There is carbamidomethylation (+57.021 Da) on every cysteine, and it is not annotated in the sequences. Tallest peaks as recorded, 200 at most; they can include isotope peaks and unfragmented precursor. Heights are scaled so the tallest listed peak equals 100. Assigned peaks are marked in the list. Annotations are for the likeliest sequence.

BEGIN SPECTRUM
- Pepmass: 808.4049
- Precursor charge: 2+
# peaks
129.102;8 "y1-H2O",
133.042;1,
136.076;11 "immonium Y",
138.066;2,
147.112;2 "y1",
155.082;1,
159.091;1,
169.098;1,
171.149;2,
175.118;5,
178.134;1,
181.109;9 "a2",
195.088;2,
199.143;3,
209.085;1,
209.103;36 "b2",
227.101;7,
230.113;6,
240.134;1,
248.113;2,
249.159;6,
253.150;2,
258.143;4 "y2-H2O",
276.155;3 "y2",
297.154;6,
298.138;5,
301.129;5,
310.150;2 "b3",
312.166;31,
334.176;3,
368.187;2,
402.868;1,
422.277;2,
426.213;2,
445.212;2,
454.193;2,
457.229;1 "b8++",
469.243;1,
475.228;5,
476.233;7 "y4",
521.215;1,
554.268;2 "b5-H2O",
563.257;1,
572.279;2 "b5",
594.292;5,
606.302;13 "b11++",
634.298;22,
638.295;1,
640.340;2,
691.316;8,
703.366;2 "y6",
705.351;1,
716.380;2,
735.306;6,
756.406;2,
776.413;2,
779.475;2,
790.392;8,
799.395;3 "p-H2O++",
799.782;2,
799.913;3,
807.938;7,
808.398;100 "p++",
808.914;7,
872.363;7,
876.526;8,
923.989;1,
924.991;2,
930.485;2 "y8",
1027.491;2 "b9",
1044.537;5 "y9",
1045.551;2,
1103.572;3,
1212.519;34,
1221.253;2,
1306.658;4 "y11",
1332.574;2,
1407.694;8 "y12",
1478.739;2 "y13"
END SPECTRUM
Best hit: HATYVNNLNIAEEK (confidence 99%)
Modified residues: none
Chemical formula: C70H110N20O24
Monoisotopic mass: 1614.8002 Da
Precursor error: -3.1 ppm
Protein: Superoxide dismutase (NEMVEDRAFT_v1g236349, A7RHP7)
Position in protein: 54-67
Protein's organism: Nematostella vectensis
Precursor neutral mass: 1614.795 Da

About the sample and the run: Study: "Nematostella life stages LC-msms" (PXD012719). Material from Nematostella vectensis was analysed. The proteins underwent trypsin digestion. Mass spectrometer used: Q Exactive. The peak lists were processed by MaxQuant, which moves fragments of known charge to their 1+ m/z.